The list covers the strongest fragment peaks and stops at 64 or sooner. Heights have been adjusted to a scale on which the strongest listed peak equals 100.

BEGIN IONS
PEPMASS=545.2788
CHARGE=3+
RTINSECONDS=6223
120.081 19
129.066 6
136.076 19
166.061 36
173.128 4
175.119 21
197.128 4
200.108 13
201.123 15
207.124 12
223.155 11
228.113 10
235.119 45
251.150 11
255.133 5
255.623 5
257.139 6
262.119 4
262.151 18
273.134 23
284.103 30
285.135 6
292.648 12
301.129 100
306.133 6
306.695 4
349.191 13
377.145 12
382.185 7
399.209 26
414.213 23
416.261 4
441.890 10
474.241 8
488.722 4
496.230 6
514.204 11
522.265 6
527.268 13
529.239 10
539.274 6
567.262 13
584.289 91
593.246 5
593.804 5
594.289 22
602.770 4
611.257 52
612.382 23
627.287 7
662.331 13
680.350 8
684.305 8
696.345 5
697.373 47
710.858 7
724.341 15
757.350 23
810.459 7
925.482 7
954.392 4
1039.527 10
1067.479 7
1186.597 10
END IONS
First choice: no peptide assigned
Observed mass: 1632.815 Da

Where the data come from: The sample originates from Homo sapiens. Recorded for this sample: strain: MOLM-14; material: cells; genotype: NRAS G12C; extract: multiplexed kinase inhibitor bead enrichment. The proteins had been digested by trypsin. Acquisition details: instrument Q Exactive HF, fragmentation HCD.